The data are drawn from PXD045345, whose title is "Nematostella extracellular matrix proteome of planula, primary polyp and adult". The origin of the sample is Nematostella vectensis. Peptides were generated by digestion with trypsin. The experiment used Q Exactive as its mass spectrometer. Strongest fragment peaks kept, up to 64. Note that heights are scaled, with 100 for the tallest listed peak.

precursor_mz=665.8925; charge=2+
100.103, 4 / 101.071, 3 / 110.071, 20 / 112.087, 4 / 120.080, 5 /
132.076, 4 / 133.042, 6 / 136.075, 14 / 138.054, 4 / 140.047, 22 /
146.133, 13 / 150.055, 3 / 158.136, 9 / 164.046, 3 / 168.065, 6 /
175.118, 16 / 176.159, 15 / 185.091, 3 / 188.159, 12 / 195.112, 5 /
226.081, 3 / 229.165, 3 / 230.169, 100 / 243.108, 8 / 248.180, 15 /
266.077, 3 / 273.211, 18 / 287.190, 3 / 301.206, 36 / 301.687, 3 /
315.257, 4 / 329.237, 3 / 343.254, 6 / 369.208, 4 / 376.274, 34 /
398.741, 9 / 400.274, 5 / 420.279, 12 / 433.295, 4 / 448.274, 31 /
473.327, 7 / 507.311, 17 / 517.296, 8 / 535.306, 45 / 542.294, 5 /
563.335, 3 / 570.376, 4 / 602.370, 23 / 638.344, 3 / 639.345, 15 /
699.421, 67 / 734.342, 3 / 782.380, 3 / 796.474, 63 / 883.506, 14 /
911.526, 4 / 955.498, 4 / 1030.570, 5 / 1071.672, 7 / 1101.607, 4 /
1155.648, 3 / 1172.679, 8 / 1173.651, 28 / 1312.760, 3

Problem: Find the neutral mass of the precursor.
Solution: Using (m/z − 1.00728) × 2, the mass is 1329.770 Da.

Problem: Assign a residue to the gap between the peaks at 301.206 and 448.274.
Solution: The interval measures 147.068 and matches phenylalanine (F), residue mass 147.068.

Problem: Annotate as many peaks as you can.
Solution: 230.169 [intact tag] | 699.421 [y4] | 796.474 [y5] | 535.306 [b3] | 301.206 [b1] | 376.274 [y1] | 448.274 [b2] | 602.370 [y3] | 273.211 [a1] | 507.311 [a3] | 883.506 [y6] | 420.279 [a2] | 398.741 [y5^2+] | 517.296 [b3-H2O] | 1030.570 [y7] | 120.080 [imm(F)] | 195.112 [internal PP] | 955.498 [b7] | 185.091 [internal SP]

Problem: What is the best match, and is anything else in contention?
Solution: [+229.1629]-AFSPPPEK[+229.1629]
Probability correct: 99%

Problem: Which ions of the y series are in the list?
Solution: y1, y3, y4, y5, y6 and y7.

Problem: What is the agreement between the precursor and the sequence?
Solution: Theoretical m/z 665.8922; mass error +0.5 ppm.

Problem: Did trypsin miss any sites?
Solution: No.

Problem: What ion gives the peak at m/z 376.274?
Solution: m/z 376.274 is labelled y1, which refers to the last residue (K), charge 1+.